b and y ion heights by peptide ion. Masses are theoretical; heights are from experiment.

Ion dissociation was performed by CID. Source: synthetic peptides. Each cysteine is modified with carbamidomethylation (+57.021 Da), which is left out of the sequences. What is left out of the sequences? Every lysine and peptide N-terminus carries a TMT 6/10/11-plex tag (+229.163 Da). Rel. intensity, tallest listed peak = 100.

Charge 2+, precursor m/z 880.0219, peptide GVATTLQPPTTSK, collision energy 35
287.19 2 b1
376.28 2 y1
386.26 5 b2
457.30 6 b3
463.31 2 y2
558.34 7 b4
564.36 3 y3
659.39 13 b5
665.40 3 y4
762.46 9 y5
772.48 19 b6
859.51 100 y6
900.54 67 b7
987.57 5 y7
1100.65 6 y8
1195.69 1 b10
1201.70 7 y9
1302.75 4 y10
1373.78 4 y11
1383.77 1 b12

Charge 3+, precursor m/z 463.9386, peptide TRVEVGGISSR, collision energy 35
175.12 15 y1
244.16 24 b2^2
260.15 1 y5^2
262.15 4 y2
288.66 2 y6^2
293.70 5 b3^2
331.22 3 b1
338.19 3 y7^2
349.18 27 y3
358.22 100 b4^2
402.71 2 y8^2
407.75 13 b5^2
436.26 17 b6^2
452.25 11 y9^2
487.32 2 b2
519.29 23 y5
521.32 47 b8^2
530.30 5 y10^2
564.83 71 b9^2
576.31 93 y6
586.39 4 b3
608.35 39 b10^2
675.38 45 y7
715.43 2 b4
804.42 7 y8
814.50 2 b5
903.49 5 y9
928.54 3 b7
1041.63 1 b8

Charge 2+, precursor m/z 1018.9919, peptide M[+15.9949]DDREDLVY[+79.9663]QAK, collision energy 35
376.28 21 y1
377.21 5 b1
447.31 12 y2
492.23 29 b2
515.78 1 y6^2
560.76 2 b7^2
575.37 11 y3
607.26 37 b3
637.82 2 y8^2
715.87 42 y9^2
763.36 6 b4
773.38 18 y10^2
795.84 1 b10^2
818.40 28 y4
830.89 5 y11^2
831.36 6 b11^2
892.40 27 b5
917.47 17 y5
1007.43 28 b6
1030.55 100 y6
1120.51 10 b7
1145.58 26 y7
1219.58 20 b8
1274.62 4 y8
1430.72 59 y9
1462.61 5 b9
1545.75 42 y10
1590.67 5 b10
1660.78 3 y11
1661.71 12 b11

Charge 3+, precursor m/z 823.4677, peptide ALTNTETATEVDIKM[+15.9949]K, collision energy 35
497.33 100 y4^2
523.31 25 y2
604.38 25 y6^2
859.47 50 b6
973.55 75 b14^2
1028.06 25 y14^2
1084.60 25 y15^2
1475.74 75 b12

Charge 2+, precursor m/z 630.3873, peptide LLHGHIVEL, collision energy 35
343.25 2 b1
360.21 1 y3
394.24 36 b5^2
450.78 56 b6^2
456.34 3 b2
473.30 1 y4
500.32 57 b7^2
564.84 100 b8^2
593.40 8 b3
610.36 2 y5
650.42 5 b4
667.38 3 y6
787.48 8 b5
804.44 2 y7
900.56 7 b6
999.63 1 b7

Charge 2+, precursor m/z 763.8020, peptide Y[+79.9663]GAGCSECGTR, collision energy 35
276.17 3 y2
333.19 11 y3
463.68 7 y8^2
473.20 22 b1
493.22 69 y4
499.19 1 y9^2
527.71 2 y10^2
530.22 13 b2
601.26 31 b3
622.26 20 y5
658.28 37 b4
709.29 100 y6
818.31 23 b5
869.32 16 y7
905.34 4 b6
926.35 36 y8
997.38 10 y9
1034.39 57 b7
1054.40 46 y10
1194.42 14 b8
1251.44 10 b9
1352.48 13 b10

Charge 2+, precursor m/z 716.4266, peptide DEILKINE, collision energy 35
345.20 18 b1
474.24 26 b2
529.34 62 b5^2
585.88 60 b6^2
587.32 19 b3
642.90 100 b7^2
700.41 16 b4
732.45 16 y4
845.53 19 y5
958.61 19 y6
1057.67 3 b5
1087.66 16 y7
1170.75 1 b6

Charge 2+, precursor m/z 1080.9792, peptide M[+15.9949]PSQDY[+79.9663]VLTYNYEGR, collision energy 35
361.18 3 y3
377.21 40 b1
524.25 11 y4
561.29 4 b3
638.29 30 y5
689.35 4 b4
801.35 38 y6
804.38 32 b5
892.88 7 y14^2
902.40 38 y7
1015.48 30 y8
1047.41 6 b6
1114.55 11 y9
1146.47 13 b7
1259.56 22 b8
1357.58 70 y10
1360.61 5 b9
1472.61 13 y11
1523.67 4 b10
1637.71 5 b11
1687.70 11 y13
1784.75 100 y14
1800.78 3 b12
1929.82 9 b13
1986.84 1 b14

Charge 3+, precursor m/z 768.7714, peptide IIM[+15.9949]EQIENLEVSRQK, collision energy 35
343.25 1 b1
601.86 2 y8^2
747.47 100 y4
786.95 1 y11^2
981.53 2 y14^2

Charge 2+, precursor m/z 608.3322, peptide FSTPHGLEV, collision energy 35
377.24 1 b1
400.22 14 b5^2
420.22 1 y8^2
428.73 45 b6^2
464.27 1 b2
485.27 41 b7^2
549.79 100 b8^2
554.29 1 y5
565.32 10 b3
651.35 4 y6
799.43 12 b5
856.45 2 b6
969.54 1 b7

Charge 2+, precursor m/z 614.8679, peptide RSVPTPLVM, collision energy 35
249.13 4 y2
386.27 3 b1
434.27 5 b6^2
459.26 7 y4
473.30 2 b2
490.81 74 b7^2
540.34 100 b8^2
572.37 6 b3
657.36 2 y6
756.43 2 y7
770.47 12 b5
980.61 17 b7
1079.68 2 b8

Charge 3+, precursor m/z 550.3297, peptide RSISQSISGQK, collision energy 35
237.16 2 b2^2
252.67 2 y2^2
281.18 1 y3^2
293.70 1 b3^2
324.70 2 y4^2
337.21 3 b4^2
376.28 48 y1
381.24 2 y5^2
386.27 5 b1
401.24 12 b5^2
424.76 3 y6^2
444.76 74 b6^2
473.30 11 b2
488.78 11 y7^2
501.30 55 b7^2
504.33 22 y2
532.30 36 y8^2
544.82 36 b8^2
561.36 41 y3
573.33 13 b9^2
586.39 5 b3
588.84 3 y9^2
632.36 4 y10^2
637.36 24 b10^2
648.39 100 y4
673.42 4 b4
761.47 11 y5
801.48 4 b5
848.50 7 y6
888.51 14 b6
1001.59 6 b7
1088.63 1 b8
1145.65 2 b9